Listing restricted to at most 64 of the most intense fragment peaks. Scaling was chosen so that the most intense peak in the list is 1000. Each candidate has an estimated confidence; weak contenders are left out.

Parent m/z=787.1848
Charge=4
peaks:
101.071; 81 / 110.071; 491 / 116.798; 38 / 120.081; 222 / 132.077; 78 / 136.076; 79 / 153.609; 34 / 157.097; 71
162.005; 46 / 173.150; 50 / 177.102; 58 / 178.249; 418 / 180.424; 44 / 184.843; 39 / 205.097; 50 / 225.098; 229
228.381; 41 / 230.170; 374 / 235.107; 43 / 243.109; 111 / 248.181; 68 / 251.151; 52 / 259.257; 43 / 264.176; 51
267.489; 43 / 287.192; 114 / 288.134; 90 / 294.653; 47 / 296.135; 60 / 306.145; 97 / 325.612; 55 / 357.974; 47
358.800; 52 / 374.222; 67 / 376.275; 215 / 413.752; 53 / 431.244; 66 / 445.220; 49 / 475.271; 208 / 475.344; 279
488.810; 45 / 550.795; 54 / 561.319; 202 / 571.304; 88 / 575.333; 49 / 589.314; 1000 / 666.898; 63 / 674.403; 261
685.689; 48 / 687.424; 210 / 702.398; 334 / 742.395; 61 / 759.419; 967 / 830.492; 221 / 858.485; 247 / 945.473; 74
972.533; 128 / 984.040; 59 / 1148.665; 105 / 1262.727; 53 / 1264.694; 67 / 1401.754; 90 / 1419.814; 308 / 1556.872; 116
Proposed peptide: [TMT6plex]-GSTNLGVNQAGFTLHSAIYAARPDVK[TMT6plex]
Assignment confidence: 0.99
Modified residues: a TMT 6/10/11-plex tag on the N-terminus and a TMT 6/10/11-plex tag on K26; Chemical formula: C134[13C]8H227N37[15N]2O41; Theoretical neutral mass: 3144.7086 Da; Precursor mass error: +0.5 ppm; Bond coverage: 15 of 25; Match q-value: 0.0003; Protein: Alpha-adducin (ADD1, P35611); Protein positions: 210-235; Species: Homo sapiens; Neutral mass: 3144.710 Da
Interpreted peaks:
376.28: y1+
475.34: y2+
687.42: y4+
1148.67: y8+
666.90: y10++
1419.81: y11+
1556.87: y12+
287.19: b1+
374.22: b2+
475.27: b3+
589.31: b4+
702.40: b5+
759.42: b6+
858.49: b7+
972.53: b8+
413.75: y5-NH3++
571.30: b4-H2O+
742.40: b6-NH3+
561.32: a4+
674.40: a5+
830.49: a7+
157.10: internal GV
177.10: internal GF-CO
205.10: internal GF
225.10: internal HS
235.11: internal YA
243.11: internal NQ
251.15: internal LH
288.13: internal GFT-H2O
296.14: internal HSA
306.15: internal GFT
101.07: imm(Q)
110.07: imm(H)
120.08: imm(F)
136.08: imm(Y)
230.17: whole tag

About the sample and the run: Species of origin: Homo sapiens. Sample details: material: secretome (cell culture supernatant). The protein sample was treated with trypsin for digestion. Spectra were acquired on Q Exactive.